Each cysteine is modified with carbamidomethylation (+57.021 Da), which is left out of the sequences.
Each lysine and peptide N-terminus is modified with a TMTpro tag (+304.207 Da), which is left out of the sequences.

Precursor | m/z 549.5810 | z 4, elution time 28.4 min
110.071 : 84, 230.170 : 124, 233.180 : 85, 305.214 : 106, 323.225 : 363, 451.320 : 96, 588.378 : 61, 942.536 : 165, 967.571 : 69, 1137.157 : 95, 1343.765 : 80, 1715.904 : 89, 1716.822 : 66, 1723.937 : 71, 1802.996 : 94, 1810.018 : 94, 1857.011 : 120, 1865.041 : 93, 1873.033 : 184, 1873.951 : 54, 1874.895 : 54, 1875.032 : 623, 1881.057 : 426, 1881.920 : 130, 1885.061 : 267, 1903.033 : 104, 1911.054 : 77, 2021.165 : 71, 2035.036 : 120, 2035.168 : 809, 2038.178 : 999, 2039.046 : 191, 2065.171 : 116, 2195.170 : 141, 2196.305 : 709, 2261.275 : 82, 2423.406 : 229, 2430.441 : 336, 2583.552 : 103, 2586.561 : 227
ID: DKDEESKK [0.90]
Molecular formula: C71[13C]28H167N15[15N]8O30 | Calculated monoisotopic mass: 2194.2951 Da | Error: -0.1 ppm | Bond coverage: 3 of 7 | Protein: SWI/SNF-related matrix-associated actin-dependent regulator of chromatin subfamily A member 4 (Smarca4, Q8K1P7) | Location: 1399-1406 | Species: Rattus norvegicus
Interpreted peaks:
305.214,cleaved tag
451.320,y(1)
1343.765,y(6)
967.571,b(3)

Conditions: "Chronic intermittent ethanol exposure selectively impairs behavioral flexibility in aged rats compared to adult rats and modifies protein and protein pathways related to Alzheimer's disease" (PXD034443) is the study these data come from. Species: Rattus norvegicus. The sample: material: hippocampus; time: aged (70 weeks old at start); tmt mix: ethanol gavage and water gavage rats; fraction: 2. The peptides come from proteins digested with trypsin. The experiment used Q Exactive HF as its mass spectrometer.